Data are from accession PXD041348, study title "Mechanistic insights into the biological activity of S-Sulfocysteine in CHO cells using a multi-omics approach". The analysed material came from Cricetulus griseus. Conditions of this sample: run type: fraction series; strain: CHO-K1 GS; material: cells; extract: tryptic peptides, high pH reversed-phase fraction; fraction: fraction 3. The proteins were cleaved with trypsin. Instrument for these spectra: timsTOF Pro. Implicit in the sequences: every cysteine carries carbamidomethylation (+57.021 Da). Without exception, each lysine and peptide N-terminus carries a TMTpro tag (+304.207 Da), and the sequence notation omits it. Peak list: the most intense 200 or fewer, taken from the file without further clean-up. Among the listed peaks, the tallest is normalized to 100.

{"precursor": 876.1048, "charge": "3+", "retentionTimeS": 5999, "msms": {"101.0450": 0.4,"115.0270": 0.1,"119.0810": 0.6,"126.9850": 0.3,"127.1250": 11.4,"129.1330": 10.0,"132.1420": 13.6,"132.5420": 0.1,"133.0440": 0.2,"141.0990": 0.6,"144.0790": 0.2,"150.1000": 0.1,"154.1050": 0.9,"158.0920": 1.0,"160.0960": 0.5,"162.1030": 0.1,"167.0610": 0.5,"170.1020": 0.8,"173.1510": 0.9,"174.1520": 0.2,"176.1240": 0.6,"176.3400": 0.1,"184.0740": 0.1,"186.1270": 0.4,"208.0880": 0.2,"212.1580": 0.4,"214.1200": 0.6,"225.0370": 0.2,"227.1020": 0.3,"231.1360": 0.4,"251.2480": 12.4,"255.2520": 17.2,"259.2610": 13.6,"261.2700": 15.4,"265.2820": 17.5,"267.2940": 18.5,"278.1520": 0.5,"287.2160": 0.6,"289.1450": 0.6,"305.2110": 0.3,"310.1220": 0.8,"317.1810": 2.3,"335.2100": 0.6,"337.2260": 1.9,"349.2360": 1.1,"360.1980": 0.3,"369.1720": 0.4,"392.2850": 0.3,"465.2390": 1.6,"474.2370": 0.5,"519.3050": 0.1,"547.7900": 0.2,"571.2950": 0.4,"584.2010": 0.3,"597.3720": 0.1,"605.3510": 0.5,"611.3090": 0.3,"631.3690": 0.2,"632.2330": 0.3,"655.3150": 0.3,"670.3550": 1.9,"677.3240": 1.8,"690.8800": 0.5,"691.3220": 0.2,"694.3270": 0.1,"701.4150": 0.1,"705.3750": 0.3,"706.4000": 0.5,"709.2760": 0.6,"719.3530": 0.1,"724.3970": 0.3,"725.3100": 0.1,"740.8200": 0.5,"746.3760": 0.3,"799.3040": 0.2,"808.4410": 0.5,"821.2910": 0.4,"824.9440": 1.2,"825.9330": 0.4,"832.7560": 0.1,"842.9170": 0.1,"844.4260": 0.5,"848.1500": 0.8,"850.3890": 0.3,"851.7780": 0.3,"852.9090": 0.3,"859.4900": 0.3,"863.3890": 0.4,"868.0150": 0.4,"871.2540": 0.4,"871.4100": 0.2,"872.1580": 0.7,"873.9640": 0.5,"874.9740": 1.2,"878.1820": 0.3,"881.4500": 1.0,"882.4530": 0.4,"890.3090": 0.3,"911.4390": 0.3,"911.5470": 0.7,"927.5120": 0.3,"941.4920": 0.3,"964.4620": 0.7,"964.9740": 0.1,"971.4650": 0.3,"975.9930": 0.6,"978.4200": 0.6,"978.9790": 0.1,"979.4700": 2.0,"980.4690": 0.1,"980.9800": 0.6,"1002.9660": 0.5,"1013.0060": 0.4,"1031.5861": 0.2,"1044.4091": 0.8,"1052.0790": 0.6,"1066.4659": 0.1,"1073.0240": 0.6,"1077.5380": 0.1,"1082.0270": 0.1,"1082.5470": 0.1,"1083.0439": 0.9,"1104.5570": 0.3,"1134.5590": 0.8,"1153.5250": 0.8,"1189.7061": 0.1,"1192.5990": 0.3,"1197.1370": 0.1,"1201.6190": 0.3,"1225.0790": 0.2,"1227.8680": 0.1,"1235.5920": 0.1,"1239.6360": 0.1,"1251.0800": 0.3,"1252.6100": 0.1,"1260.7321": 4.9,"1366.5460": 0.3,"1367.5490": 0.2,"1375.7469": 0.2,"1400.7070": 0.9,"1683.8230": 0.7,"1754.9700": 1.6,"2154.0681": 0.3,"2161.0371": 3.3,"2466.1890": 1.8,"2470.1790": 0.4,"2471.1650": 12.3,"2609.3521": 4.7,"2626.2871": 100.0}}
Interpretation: CPDWDSWDASKPVNNAR [90%]
PTMs: only the fixed ones | Calculated monoisotopic mass: 2625.2891 Da | Error: +1.3 ppm | Intensity explained: 47% | Observed mass: 2625.293 Da | Cleavage: one end was not made by the enzyme | Residues the ladder does not order: P2-D3, S6-W7, S10-K11, P12-V13, N15-R17
Peak identities:
2626.2871,precursor
132.1420,tag reporter
127.1250,tag reporter
129.1330,tag reporter
1260.7321,y9
670.3550,y6
677.3240,b3
465.2390,b1
824.9440,y12^2
158.0920,y1-NH3
1073.0240,y16-NH3^2
978.4200,b5
474.2370,y4
863.3890,b4
360.1980,y3
1366.5460,b8
1367.5490,b8 13C
133.0440,C(cam) immonium
1375.7469,y10
1189.7061,y8
978.9790,b11^2